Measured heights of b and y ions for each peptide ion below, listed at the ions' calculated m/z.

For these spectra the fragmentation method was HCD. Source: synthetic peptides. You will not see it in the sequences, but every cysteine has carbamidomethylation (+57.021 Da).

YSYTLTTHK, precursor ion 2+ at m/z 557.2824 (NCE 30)
mz 700.399 abund 100 [y6],
mz 863.462 abund 85 [y7],
mz 950.494 abund 73 [y8],
mz 599.351 abund 46 [y5],
mz 251.103 abund 43 [b2],
mz 486.267 abund 30 [y4],
mz 284.172 abund 22 [y2],
mz 432.235 abund 21 [y7++],
mz 475.751 abund 17 [y8++],
mz 147.113 abund 16 [y1],
mz 385.219 abund 14 [y3],
mz 350.703 abund 3 [y6++],
mz 515.214 abund 2 [b4],
mz 414.166 abund 2 [b3]

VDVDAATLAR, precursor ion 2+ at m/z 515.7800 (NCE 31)
mz 717.389 abund 100 [y7],
mz 215.103 abund 73 [b2],
mz 602.362 abund 65 [y6],
mz 816.457 abund 53 [y8],
mz 531.325 abund 44 [y5],
mz 931.484 abund 34 [y9],
mz 460.288 abund 27 [y4],
mz 175.119 abund 8 [y1],
mz 359.240 abund 7 [y3],
mz 314.171 abund 6 [b3],
mz 246.156 abund 6 [y2],
mz 429.198 abund 5 [b4],
mz 500.235 abund 2 [b5],
mz 408.732 abund 2 [y8++],
mz 571.272 abund 1 [b6],
mz 301.685 abund 1 [y6++]

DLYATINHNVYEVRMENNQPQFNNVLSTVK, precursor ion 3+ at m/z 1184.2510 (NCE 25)
mz 1153.037 abund 100 [b19++],
mz 392.182 abund 62 [b3],
mz 434.261 abund 61 [y4],
mz 1246.679 abund 44 [y11],
mz 1437.701 abund 43 [y24++],
mz 547.345 abund 41 [y5],
mz 229.118 abund 35 [b2],
mz 147.113 abund 32 [y1],
mz 1312.150 abund 29 [y22++],
mz 974.965 abund 28 [b16++],
mz 347.229 abund 28 [y3],
mz 564.266 abund 27 [b5],
mz 463.219 abund 27 [b4],
mz 1380.680 abund 27 [y23++],
mz 1059.542 abund 25 [y18++],
mz 928.452 abund 23 [b8],
mz 1141.564 abund 23 [b10],
mz 1031.986 abund 19 [b17++],
mz 1124.063 abund 19 [y19++],
mz 1021.568 abund 18 [y9],
mz 760.456 abund 16 [y7],
mz 246.181 abund 12 [y2],
mz 1042.495 abund 12 [b9],
mz 1488.781 abund 12 [y13]

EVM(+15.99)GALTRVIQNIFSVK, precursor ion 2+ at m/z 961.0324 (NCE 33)
mz 147.113 abund 100 [y1],
mz 333.213 abund 86 [y3],
mz 480.282 abund 78 [y4],
mz 664.853 abund 50 [b12++],
mz 229.118 abund 40 [b2],
mz 1086.598 abund 40 [b10],
mz 246.181 abund 34 [y2],
mz 707.409 abund 33 [y6],
mz 721.395 abund 31 [b13++],
mz 593.366 abund 28 [y5],
mz 1214.656 abund 28 [b11],
mz 1328.699 abund 27 [b12],
mz 1441.783 abund 27 [b13],
mz 973.514 abund 26 [b9],
mz 835.467 abund 23 [y7],
mz 896.511 abund 21 [y16++],
mz 607.832 abund 20 [b11++],
mz 948.551 abund 18 [y8],
mz 602.364 abund 15 [y10++],
mz 773.459 abund 15 [y14++]